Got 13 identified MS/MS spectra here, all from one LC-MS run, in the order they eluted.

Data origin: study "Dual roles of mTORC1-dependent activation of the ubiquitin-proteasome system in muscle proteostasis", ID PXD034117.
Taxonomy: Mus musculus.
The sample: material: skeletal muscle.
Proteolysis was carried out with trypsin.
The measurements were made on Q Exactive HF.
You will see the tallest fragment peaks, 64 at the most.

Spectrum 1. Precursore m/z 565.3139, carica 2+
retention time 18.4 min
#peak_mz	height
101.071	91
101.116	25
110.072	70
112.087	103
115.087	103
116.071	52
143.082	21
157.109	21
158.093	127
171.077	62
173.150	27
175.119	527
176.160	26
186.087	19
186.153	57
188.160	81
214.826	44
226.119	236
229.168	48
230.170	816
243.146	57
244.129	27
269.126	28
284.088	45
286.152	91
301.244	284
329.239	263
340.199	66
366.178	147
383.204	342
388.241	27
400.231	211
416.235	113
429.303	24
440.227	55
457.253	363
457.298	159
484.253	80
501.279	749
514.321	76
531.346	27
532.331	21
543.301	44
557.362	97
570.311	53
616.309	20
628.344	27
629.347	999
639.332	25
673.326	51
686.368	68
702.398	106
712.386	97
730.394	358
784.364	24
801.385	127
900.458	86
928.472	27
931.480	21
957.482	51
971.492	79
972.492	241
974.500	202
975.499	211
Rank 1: (+229.16)-VQGDTPQR, confident
PTMs: a TMT 6/10/11-plex tag on the N-terminus; Error: +3.7 ppm; From protein: Myosin light chain kinase 2, skeletal/cardiac muscle (Mylk2, Q8VCR8); Location: 237-244; Taxon: Mus musculus
What each peak is: immonium Q = 101.071, immonium R-17 = 112.087, y1-18 = 157.109, y1-17 = 158.093, y1 = 175.119, internal QG = 186.087, internal PQ = 226.119, whole tag = 230.170, y2-17 = 286.152, a1 = 301.244, b1 = 329.239, y3-17 = 383.204, y3 = 400.231, a2 = 429.303, b2 = 457.298, y4-17 = 484.253, y4 = 501.279, b3 = 514.321, y5 = 616.309, b4 = 629.347, y6 = 673.326, a5 = 702.398, b5-18 = 712.386, b5 = 730.394, y7-17 = 784.364, y7 = 801.385

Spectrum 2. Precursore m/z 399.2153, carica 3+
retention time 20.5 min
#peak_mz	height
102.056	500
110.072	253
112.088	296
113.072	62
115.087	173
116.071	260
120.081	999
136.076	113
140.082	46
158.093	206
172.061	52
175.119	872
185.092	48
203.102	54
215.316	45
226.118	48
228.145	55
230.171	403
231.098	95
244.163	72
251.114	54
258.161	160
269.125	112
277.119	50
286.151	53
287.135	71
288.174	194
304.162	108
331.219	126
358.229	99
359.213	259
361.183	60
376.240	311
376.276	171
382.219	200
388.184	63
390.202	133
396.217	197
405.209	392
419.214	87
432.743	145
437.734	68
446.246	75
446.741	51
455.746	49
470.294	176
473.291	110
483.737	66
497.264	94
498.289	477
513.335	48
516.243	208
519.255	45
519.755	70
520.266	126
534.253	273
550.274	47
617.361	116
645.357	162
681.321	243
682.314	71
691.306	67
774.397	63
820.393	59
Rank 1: (+229.16)-ERFETER, confident
PTMs: a TMT 6/10/11-plex tag on the N-terminus; Error: +3.7 ppm; From protein: Isoform 5 of LIM domain-binding protein 3 (Ldb3, Q9JKS4-5); Location: 297-303; Taxon: Mus musculus
What each peak is: immonium E = 102.056, immonium R-17 = 112.088, immonium F = 120.081, y1-17 = 158.093, y1 = 175.119, internal ET-28 = 203.102, whole tag = 230.171, internal ET = 231.098, b2^2+ = 258.161, internal FE = 277.119, y2-18 = 286.151, y2-17 = 287.135, y2 = 304.162, a1 = 331.219, b1 = 359.213, y3-17 = 388.184, b4^2+ = 396.217, y3 = 405.209, y6^2+ = 419.214, b5-18^2+ = 437.734, b5^2+ = 446.741, b2-17 = 498.289, y4-18 = 516.243, y4 = 534.253, b3-17 = 645.357, y5 = 681.321, b4-17 = 774.397, y6-17 = 820.393

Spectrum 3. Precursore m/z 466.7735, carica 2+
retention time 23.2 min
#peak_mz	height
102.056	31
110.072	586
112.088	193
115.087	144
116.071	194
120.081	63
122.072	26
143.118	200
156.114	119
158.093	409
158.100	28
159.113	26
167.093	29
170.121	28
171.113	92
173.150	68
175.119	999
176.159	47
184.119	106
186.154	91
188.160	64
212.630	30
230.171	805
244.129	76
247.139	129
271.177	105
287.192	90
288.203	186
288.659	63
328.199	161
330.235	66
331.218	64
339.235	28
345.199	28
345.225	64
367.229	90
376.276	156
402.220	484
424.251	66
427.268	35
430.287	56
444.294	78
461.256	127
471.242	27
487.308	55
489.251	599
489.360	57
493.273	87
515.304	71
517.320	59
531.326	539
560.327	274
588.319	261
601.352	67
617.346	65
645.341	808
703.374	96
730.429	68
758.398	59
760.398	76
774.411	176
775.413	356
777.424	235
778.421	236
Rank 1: (+229.16)-GDSVGLR, confident
PTMs: a TMT 6/10/11-plex tag on the N-terminus; Error: +3.7 ppm
What each peak is: immonium R-17 = 112.088, internal GL-28 = 143.118, y1-17 = 158.093, internal GL = 171.113, y1 = 175.119, whole tag = 230.171, internal SVG = 244.129, y2-17 = 271.177, b1 = 287.192, y2 = 288.203, y3-17 = 328.199, y3 = 345.225, b2 = 402.220, y4-17 = 427.268, y4 = 444.294, a3 = 461.256, b3-18 = 471.242, b3 = 489.251, y5 = 531.326, a4 = 560.327, b4 = 588.319, a5 = 617.346, b5 = 645.341

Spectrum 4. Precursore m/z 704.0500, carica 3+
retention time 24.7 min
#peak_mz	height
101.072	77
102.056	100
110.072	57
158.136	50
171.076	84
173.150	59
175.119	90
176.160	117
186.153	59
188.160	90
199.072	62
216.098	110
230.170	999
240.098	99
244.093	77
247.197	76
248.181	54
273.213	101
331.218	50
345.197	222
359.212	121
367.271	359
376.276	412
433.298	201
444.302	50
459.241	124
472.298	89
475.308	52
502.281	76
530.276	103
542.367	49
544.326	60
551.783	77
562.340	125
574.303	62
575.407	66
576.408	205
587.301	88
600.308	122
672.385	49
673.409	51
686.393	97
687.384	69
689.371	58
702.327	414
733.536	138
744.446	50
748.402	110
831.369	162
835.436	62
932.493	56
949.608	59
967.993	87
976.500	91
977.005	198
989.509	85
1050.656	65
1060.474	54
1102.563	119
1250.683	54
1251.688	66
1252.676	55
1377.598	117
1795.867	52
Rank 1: (+229.16)-DNAGDETQTTDK(+229.16)K(+229.16), confident
PTMs: a TMT 6/10/11-plex tag on the N-terminus, a TMT 6/10/11-plex tag on K12 and a TMT 6/10/11-plex tag on K13; Error: +5.8 ppm; From protein: Podoplanin (Pdpn, Q62011); Location: 121-133; Taxon: Mus musculus
What each peak is: immonium Q = 101.072, immonium E = 102.056, whole tag = 230.170, internal AGD = 244.093, b1 = 345.197, y2^2+ = 367.271, y1 = 376.276, b2 = 459.241, y4^2+ = 475.308, a3 = 502.281, b3 = 530.276, b4 = 587.301, b5 = 702.327, y2 = 733.536, b6 = 831.369, y4 = 949.608, y5 = 1050.656, b8 = 1060.474, b11 = 1377.598

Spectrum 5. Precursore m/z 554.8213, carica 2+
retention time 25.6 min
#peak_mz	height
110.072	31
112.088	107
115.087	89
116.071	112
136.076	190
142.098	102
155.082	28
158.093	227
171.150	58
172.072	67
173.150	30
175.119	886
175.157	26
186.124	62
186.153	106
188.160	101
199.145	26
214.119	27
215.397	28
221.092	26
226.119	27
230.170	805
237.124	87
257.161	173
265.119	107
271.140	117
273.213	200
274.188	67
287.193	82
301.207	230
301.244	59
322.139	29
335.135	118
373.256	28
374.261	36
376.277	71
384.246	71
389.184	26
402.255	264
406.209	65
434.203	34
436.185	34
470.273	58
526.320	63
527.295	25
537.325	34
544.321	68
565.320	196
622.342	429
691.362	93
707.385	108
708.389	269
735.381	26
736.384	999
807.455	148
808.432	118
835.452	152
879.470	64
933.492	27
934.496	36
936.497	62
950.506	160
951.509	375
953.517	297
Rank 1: (+229.16)-ATYGNVVR, confident
PTMs: a TMT 6/10/11-plex tag on the N-terminus; Error: +3.7 ppm; From protein: Laminin subunit alpha-2 (Lama2, Q60675); Location: 1339-1346; Taxon: Mus musculus
What each peak is: immonium R-17 = 112.088, immonium Y = 136.076, y1-17 = 158.093, internal VV-28 = 171.150, internal GN = 172.072, y1 = 175.119, internal NV-28 = 186.124, internal VV = 199.145, internal NV = 214.119, internal YG = 221.092, whole tag = 230.170, internal TY-28 = 237.124, y2-17 = 257.161, internal TY = 265.119, internal GNV = 271.140, a1 = 273.213, y2 = 274.188, b1 = 301.207, internal TYG = 322.139, internal YGN = 335.135, y3 = 373.256, a2 = 374.261, b2-18 = 384.246, b2 = 402.255, internal YGNV = 434.203, internal TYGN = 436.185, y4-17 = 470.273, y5-17 = 527.295, a3 = 537.325, y5 = 544.321, b3 = 565.320, b4 = 622.342, y6 = 707.385, a5 = 708.389, b5 = 736.384, a6 = 807.455, y7 = 808.432, b6 = 835.452

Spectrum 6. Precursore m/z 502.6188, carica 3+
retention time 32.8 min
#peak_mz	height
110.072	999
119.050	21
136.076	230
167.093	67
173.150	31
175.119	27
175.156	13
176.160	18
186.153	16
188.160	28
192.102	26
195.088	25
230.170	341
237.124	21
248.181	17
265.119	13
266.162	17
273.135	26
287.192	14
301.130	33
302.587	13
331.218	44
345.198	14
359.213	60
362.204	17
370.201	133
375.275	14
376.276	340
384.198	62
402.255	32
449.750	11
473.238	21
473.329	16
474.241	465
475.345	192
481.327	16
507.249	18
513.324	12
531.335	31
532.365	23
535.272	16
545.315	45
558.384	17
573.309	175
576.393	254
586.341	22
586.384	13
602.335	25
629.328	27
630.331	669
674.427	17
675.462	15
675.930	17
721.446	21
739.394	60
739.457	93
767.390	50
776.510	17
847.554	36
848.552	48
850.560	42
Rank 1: (+229.16)-EDVGHYTVK(+229.16), confident
PTMs: a TMT 6/10/11-plex tag on the N-terminus and a TMT 6/10/11-plex tag on K9; Error: +3.6 ppm; From protein: Titin (Ttn, A2ASS6); Location: 24002-24010; Taxon: Mus musculus
What each peak is: immonium H = 110.072, immonium Y = 136.076, internal GH-28 = 167.093, internal GH = 195.088, whole tag = 230.170, internal YT-28 = 237.124, internal YT = 265.119, internal HY-28 = 273.135, internal HY = 301.130, a1 = 331.218, b1 = 359.213, y1 = 376.276, b5^2+ = 384.198, b2 = 474.241, y2 = 475.345, b7-18^2+ = 507.249, a3 = 545.315, y3-18 = 558.384, b3 = 573.309, y3 = 576.393, a4 = 602.335, b4 = 630.331, y4-18 = 721.446, a5 = 739.394, y4 = 739.457, b5 = 767.390

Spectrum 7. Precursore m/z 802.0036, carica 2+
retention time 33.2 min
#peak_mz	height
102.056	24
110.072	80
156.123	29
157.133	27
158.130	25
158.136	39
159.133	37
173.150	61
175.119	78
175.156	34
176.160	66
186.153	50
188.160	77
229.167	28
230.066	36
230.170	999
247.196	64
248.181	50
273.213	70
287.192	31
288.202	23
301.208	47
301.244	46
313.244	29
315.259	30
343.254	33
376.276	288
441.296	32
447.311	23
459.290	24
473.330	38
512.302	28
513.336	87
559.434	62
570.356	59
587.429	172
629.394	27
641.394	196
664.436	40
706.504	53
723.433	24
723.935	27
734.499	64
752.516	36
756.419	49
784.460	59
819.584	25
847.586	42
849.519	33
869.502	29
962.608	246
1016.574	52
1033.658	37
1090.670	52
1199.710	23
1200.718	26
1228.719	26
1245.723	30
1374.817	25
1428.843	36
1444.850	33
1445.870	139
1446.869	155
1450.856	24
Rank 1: (+229.16)-K(+229.16)FLDAGHK(+229.16), confident
PTMs: a TMT 6/10/11-plex tag on the N-terminus, a TMT 6/10/11-plex tag on K1 and a TMT 6/10/11-plex tag on K8; Error: +4.0 ppm; From protein: Protein disulfide-isomerase A3 (Pdia3, P27773); Location: 289-296; Taxon: Mus musculus
What each peak is: immonium H = 110.072, whole tag = 230.170, y1 = 376.276, y2 = 513.336, a1 = 559.434, y3 = 570.356, b1 = 587.429, y4 = 641.394, a2 = 706.504, b2 = 734.499, y5 = 756.419, a3 = 819.584, b3 = 847.586, y6 = 869.502, b4 = 962.608, y7 = 1016.574, b6 = 1090.670

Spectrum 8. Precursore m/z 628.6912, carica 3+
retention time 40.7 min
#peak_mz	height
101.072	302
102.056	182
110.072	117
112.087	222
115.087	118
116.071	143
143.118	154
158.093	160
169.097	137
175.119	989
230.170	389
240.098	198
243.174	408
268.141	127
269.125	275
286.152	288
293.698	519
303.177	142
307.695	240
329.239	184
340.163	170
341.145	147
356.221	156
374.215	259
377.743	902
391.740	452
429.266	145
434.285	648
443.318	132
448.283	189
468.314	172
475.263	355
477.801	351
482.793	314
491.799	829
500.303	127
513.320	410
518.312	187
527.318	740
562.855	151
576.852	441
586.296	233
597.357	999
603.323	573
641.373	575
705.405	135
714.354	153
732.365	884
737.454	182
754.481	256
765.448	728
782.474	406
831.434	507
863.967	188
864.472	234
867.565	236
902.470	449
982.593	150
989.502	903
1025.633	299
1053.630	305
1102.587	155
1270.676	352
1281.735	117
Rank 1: (+229.16)-VREPAISAVEQTAQR, confident
PTMs: a TMT 6/10/11-plex tag on the N-terminus; Error: +4.8 ppm; From protein: Titin (Ttn, A2ASS6); Location: 437-451; Taxon: Mus musculus
What each peak is: immonium Q = 101.072, immonium E = 102.056, immonium R-17 = 112.087, y1-17 = 158.093, internal PA = 169.097, y1 = 175.119, whole tag = 230.170, b2^2+ = 243.174, y2-17 = 286.152, y2 = 303.177, b3^2+ = 307.695, b1 = 329.239, b4^2+ = 356.221, y3 = 374.215, b5^2+ = 391.740, b6^2+ = 448.283, b2-17 = 468.314, y4 = 475.263, b7-18^2+ = 482.793, b7^2+ = 491.799, b8-18^2+ = 518.312, b8^2+ = 527.318, b9^2+ = 576.852, y5-17 = 586.296, b3-17 = 597.357, y5 = 603.323, b10^2+ = 641.373, b11^2+ = 705.405, y6-18 = 714.354, y6 = 732.365, a5 = 754.481, b5-17 = 765.448, b5 = 782.474, y7 = 831.434, y8 = 902.470, b7 = 982.593, y9 = 989.502, a8 = 1025.633, b8 = 1053.630, y10 = 1102.587, y12 = 1270.676, b10 = 1281.735

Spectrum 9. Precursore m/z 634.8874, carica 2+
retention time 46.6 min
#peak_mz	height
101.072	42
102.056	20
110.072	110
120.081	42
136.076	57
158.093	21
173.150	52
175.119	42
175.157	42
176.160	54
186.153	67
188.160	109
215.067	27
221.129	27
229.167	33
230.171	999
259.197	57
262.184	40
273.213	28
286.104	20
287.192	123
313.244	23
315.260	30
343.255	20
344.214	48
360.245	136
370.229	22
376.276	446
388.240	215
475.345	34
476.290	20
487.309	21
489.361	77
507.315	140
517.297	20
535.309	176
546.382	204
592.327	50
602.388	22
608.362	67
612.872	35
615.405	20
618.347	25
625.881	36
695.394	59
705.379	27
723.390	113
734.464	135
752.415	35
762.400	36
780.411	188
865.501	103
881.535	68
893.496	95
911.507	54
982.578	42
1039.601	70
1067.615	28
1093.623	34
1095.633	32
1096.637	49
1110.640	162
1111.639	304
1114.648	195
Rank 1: (+229.16)-GTFTSGLK(+229.16), confident
PTMs: a TMT 6/10/11-plex tag on the N-terminus and a TMT 6/10/11-plex tag on K8; Error: +4.8 ppm; From protein: Succinate--CoA ligase [ADP-forming] subunit beta, mitochondrial (Sucla2, Q9Z2I9); Location: 109-116; Taxon: Mus musculus
What each peak is: immonium F = 120.081, whole tag = 230.171, a1 = 259.197, b1 = 287.192, a2 = 360.245, b2-18 = 370.229, y1 = 376.276, b2 = 388.240, y2 = 489.361, a3 = 507.315, b3-18 = 517.297, b3 = 535.309, y3 = 546.382, y4-18 = 615.405, b4-18 = 618.347, parent-18^2+ = 625.881, a5 = 695.394, b5-18 = 705.379, b5 = 723.390, y5 = 734.464, a6 = 752.415, b6-18 = 762.400, b6 = 780.411, a7 = 865.501, y6 = 881.535, b7 = 893.496, y7 = 982.578

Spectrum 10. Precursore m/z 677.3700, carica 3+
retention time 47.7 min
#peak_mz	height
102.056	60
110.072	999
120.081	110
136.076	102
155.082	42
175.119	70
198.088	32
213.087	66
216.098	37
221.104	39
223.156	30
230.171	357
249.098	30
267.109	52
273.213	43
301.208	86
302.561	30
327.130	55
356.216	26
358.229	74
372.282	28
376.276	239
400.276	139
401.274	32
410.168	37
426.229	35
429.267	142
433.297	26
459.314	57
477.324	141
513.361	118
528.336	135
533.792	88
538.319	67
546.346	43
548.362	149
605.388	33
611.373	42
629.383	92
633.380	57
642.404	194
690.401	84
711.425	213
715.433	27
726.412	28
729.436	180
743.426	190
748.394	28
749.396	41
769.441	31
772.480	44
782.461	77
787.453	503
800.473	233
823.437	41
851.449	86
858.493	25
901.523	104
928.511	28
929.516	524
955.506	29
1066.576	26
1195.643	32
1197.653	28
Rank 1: (+229.16)-AVLESAEHLPGSSM(+15.99)K(+229.16), probable
PTMs: a TMT 6/10/11-plex tag on the N-terminus, oxidation on M14 and a TMT 6/10/11-plex tag on K15; Error: -1.9 ppm; From protein: Protein phosphatase 1 regulatory subunit 3A (Ppp1r3a, Q99MR9); Location: 130-144; Taxon: Mus musculus
What each peak is: immonium E = 102.056, immonium H = 110.072, internal PG = 155.082, whole tag = 230.171, internal EH-18 = 249.098, internal EH = 267.109, a1 = 273.213, b1 = 301.208, a2 = 372.282, y1 = 376.276, b2 = 400.276, y6^2+ = 426.229, y2-64 = 459.314, b3 = 513.361, b8^2+ = 533.792, y3-64 = 546.346, y4-64 = 633.380, b4 = 642.404, y5-64 = 690.401, b5-18 = 711.425, b5 = 729.436, a6 = 772.480, b6-18 = 782.461, y6-64 = 787.453, b6 = 800.473, y6 = 851.449, a7 = 901.523, b7 = 929.516, b8 = 1066.576

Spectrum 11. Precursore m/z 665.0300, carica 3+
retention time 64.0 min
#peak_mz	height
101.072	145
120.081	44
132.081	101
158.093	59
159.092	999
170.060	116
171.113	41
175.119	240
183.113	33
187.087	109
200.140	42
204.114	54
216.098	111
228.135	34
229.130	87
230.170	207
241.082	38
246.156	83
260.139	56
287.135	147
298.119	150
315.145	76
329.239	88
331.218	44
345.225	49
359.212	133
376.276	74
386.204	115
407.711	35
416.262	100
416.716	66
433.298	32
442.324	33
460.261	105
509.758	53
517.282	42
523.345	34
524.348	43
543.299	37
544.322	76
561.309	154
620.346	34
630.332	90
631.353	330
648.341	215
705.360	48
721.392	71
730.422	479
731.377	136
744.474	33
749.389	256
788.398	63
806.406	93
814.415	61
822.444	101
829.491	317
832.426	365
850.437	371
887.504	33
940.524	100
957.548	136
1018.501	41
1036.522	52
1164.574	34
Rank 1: (+229.16)-ETTSTTWQVVSQAVAR, probable
PTMs: a TMT 6/10/11-plex tag on the N-terminus; Error: +10.2 ppm; From protein: Titin (Ttn, A2ASS6); Location: 27317-27332; Taxon: Mus musculus
What each peak is: immonium Q = 101.072, y1-17 = 158.093, immonium W = 159.092, internal AV = 171.113, y1 = 175.119, internal QV-28 = 200.140, internal SQ = 216.098, internal QV = 228.135, y2-17 = 229.130, whole tag = 230.170, y2 = 246.156, internal SQA = 287.135, internal WQ = 315.145, a1 = 331.218, y3 = 345.225, b1 = 359.212, internal VSQA = 386.204, y4 = 416.262, b2 = 460.261, b3-18 = 543.299, y5 = 544.322, b3 = 561.309, a4 = 620.346, b4-18 = 630.332, y6 = 631.353, b4 = 648.341, a5 = 721.392, y7 = 730.422, b5-18 = 731.377, b5 = 749.389, a6 = 822.444, y8 = 829.491, b6-18 = 832.426, b6 = 850.437, y9-17 = 940.524, y9 = 957.548, b7-18 = 1018.501, b7 = 1036.522, b8 = 1164.574

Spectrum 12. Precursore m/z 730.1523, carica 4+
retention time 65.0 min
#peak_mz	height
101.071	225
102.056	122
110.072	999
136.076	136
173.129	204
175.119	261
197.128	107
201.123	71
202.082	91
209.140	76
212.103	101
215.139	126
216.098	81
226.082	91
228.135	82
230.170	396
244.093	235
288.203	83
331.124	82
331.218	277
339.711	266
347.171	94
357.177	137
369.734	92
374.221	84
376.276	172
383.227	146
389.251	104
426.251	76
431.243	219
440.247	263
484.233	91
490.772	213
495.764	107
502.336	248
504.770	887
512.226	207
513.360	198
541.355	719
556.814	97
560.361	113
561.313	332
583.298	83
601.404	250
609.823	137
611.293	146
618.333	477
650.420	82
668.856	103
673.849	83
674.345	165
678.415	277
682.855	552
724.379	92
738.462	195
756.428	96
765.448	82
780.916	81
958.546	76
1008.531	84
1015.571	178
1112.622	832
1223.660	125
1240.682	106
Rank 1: (+229.16)-TPLHSNELNEITVQPGGYHVLTLR, confident
PTMs: a TMT 6/10/11-plex tag on the N-terminus; Error: +4.8 ppm; From protein: Obscurin (Obscn, A2AAJ9); Location: 3475-3498; Taxon: Mus musculus
What each peak is: immonium Q = 101.071, immonium E = 102.056, immonium H = 110.072, immonium Y = 136.076, internal TV-28 = 173.129, y1 = 175.119, internal IT-18 = 197.128, internal TV = 201.123, internal SN = 202.082, internal PGG = 212.103, internal IT = 215.139, internal NE-28 = 216.098, internal NE-18 = 226.082, internal LN = 228.135, whole tag = 230.170, internal NE = 244.093, y2 = 288.203, internal SNE = 331.124, b1 = 331.218, b4^2+ = 339.711, internal NEL = 357.177, y6^2+ = 369.734, b5-18^2+ = 374.221, b5^2+ = 383.227, y3 = 389.251, b6-18^2+ = 431.243, b6^2+ = 440.247, b7-18^2+ = 495.764, y4 = 502.336, b7^2+ = 504.770, internal PGGYH = 512.226, a3 = 513.360, b3 = 541.355, y10^2+ = 556.814, b8^2+ = 561.313, y5 = 601.404, b9-17^2+ = 609.823, internal PGGYHV = 611.293, b9^2+ = 618.333, a4 = 650.420, b10-18^2+ = 673.849, b10-17^2+ = 674.345, b4 = 678.415, b10^2+ = 682.855, y6 = 738.462, b5 = 765.448, b12-18^2+ = 780.916, y8 = 958.546, b7 = 1008.531, y9 = 1015.571, y10 = 1112.622, y11-17 = 1223.660, y11 = 1240.682

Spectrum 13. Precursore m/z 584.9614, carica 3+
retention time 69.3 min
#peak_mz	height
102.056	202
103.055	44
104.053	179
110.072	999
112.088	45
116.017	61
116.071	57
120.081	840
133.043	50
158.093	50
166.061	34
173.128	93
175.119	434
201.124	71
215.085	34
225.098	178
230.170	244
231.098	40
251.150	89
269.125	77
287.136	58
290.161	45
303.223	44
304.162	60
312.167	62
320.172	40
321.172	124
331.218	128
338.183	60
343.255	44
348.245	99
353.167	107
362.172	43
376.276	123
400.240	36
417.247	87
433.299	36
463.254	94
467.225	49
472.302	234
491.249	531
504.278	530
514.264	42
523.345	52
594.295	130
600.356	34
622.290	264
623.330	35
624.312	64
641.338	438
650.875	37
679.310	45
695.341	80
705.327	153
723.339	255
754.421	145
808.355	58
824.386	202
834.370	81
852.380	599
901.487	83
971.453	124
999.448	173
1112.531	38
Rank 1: (+229.16)-TC(+57.02)MTEFLHSLER, confident
PTMs: a TMT 6/10/11-plex tag on the N-terminus and carbamidomethylation on C2; Error: +4.9 ppm; From protein: Acetyl-CoA carboxylase 2 (Acacb, E9Q4Z2); Location: 779-790; Taxon: Mus musculus
What each peak is: immonium E = 102.056, immonium M = 104.053, immonium H = 110.072, immonium R-17 = 112.088, immonium F = 120.081, immonium C(cam) = 133.043, y1-17 = 158.093, internal SL-28 = 173.128, y1 = 175.119, internal SL = 201.124, internal HS = 225.098, whole tag = 230.170, internal TE = 231.098, internal LH = 251.150, y2-17 = 287.136, a1 = 303.223, y2 = 304.162, y5-18^2+ = 312.167, internal LHS-18 = 320.172, y5^2+ = 321.172, b1 = 331.218, internal LHS = 338.183, y3 = 417.247, a2 = 463.254, internal HSLE = 467.225, b2 = 491.249, y4 = 504.278, a3 = 594.295, b3 = 622.290, y5-18 = 623.330, y5-17 = 624.312, y5 = 641.338, a4 = 695.341, b4-18 = 705.327, b4 = 723.339, y6 = 754.421, a5 = 824.386, b5-18 = 834.370, b5 = 852.380, y7 = 901.487, a6 = 971.453, b6 = 999.448, b7 = 1112.531